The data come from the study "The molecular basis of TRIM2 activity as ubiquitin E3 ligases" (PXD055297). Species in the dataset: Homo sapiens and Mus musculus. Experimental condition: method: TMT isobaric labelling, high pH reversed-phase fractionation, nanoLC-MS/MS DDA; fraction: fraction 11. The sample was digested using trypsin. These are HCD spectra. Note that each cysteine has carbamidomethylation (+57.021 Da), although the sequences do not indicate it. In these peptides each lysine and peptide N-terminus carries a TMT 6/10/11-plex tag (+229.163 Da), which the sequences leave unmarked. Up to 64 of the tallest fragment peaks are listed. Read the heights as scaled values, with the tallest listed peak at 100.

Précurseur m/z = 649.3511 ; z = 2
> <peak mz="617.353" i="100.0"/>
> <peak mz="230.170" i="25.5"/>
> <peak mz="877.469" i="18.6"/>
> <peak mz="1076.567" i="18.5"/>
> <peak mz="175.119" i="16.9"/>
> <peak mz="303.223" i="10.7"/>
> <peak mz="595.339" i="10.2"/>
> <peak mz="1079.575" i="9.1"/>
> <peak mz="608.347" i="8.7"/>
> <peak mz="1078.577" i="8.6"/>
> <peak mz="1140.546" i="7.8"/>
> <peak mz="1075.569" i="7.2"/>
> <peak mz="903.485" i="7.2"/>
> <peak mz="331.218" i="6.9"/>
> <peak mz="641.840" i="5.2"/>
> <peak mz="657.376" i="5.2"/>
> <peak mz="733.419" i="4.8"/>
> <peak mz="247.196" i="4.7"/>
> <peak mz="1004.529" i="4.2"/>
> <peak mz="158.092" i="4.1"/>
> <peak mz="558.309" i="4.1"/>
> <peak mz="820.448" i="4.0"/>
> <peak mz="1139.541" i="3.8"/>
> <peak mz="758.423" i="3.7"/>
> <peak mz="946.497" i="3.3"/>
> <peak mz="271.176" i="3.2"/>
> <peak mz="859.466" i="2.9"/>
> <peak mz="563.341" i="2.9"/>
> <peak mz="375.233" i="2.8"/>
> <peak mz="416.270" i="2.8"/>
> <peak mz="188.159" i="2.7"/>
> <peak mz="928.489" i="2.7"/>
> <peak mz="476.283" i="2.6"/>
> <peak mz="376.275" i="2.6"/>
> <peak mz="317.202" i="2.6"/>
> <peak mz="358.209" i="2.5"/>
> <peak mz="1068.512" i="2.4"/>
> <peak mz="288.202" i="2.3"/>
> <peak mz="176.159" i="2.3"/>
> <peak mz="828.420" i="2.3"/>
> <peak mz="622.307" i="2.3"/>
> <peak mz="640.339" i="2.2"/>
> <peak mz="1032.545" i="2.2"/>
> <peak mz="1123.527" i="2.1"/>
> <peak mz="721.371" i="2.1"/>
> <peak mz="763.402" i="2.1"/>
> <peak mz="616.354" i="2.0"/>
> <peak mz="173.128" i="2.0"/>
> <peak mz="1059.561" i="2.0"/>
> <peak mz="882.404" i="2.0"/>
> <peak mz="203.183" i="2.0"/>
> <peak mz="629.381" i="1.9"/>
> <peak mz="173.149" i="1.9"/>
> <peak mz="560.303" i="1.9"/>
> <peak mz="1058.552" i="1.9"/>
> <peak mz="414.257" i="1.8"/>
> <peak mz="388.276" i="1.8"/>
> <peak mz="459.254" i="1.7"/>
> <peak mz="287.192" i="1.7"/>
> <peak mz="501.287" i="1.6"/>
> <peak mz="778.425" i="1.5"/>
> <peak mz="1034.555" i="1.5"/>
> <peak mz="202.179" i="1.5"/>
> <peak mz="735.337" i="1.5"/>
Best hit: TM[Oxidation]SGVTTSLR - 99%
PTMs: oxidation on M2
Formula: C50[13C]4H97N14[15N]O19S
Calculated monoisotopic mass: 1296.6910 Da
Precursor error: -2.6 ppm
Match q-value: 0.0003
Measured neutral mass: 1296.688 Da
Specificity: one end was not made by the enzyme
Residues the ladder does not order: none
Identified fragments: 158.092 [y1-NH3], 175.119 [y1], 230.170 [cleaved tag], 271.176 [y2-NH3], 288.202 [y2], 303.223 [a1], 331.218 [b1], 358.209 [y3-NH3], 375.233 [y3], 414.257 [b2-CH4SO], 459.254 [y4-NH3], 476.283 [y4], 501.287 [b3-CH4SO], 558.309 [b4-CH4SO], 560.303 [y5-NH3], 617.353 [p-CH4SO(2+)], 622.307 [b4], 640.339 [p-H2O(2+)], 657.376 [b5-CH4SO], 721.371 [b5], 733.419 [y7], 758.423 [b6-CH4SO], 820.448 [y8], 859.466 [b7-CH4SO], 903.485 [y9-CH4SO], 946.497 [b8-CH4SO]